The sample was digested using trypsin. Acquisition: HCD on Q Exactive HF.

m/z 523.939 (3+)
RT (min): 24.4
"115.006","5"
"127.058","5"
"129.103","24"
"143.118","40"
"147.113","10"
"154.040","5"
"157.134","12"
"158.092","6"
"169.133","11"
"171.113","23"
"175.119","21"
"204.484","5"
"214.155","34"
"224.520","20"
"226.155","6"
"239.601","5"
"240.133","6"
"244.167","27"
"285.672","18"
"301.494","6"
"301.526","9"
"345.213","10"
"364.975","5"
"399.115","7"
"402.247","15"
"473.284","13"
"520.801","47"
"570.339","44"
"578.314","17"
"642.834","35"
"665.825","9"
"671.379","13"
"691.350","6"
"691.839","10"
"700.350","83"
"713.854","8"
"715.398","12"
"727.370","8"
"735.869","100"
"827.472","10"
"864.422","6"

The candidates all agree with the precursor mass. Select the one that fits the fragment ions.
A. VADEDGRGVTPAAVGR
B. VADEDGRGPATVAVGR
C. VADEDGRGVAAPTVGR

A.

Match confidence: 99%
Ion assignments: a2 = 143.118, y1-NH3 = 158.092, b2 = 171.113, y1 = 175.119, internal PAA = 240.133, y6++ = 285.672, y4 = 402.247, y5 = 473.284, y11++ = 520.801, y6 = 570.339, y12++ = 578.314, y13++ = 642.834, y7 = 671.379, y14-H2O++ = 691.350, y14-NH3++ = 691.839, y14++ = 700.350, y15++ = 735.869, y9 = 827.472